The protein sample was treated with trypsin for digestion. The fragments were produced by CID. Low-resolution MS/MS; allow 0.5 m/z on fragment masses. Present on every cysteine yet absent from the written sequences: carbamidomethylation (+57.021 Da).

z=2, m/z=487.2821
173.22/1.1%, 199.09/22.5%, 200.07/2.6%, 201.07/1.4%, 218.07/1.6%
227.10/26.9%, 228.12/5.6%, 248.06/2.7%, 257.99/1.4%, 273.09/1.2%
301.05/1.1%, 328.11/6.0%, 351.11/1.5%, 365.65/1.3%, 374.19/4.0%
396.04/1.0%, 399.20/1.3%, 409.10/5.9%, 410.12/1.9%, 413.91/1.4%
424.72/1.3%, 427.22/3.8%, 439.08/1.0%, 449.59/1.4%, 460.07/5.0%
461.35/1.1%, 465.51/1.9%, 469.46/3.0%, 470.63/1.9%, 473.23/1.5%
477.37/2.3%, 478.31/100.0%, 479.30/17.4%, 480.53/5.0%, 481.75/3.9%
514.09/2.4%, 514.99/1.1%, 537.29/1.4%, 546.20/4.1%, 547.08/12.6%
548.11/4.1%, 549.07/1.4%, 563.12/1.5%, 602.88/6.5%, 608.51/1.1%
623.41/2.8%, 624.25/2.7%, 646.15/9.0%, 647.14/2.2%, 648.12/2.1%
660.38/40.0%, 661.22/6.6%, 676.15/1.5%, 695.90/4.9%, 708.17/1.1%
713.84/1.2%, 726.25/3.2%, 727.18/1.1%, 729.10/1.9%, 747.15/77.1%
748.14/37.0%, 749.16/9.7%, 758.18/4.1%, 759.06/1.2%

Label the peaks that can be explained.
ion	m/z
y2	248.06
y4	460.07
y5	547.08
y6	646.15
y7	747.15
y7^2+	374.19
b2	227.10
b3	328.11
b4	427.22
b5	514.09
b7	726.25
b4-H2O	409.10
a2	199.09
precursor-H2O^2+	478.31
b4-H2O iso1	410.12
y5 iso1	548.11
y6 iso1	647.14
b7 iso1	727.18
y7 iso1	748.14

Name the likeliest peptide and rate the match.
- LITVSPDTK (confidence 0.99)

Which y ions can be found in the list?
y2, y4, y5, y6 and y7.

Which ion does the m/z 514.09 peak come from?
m/z 514.09 represents b5, namely the first 5 residues (LITVS), charge 1+.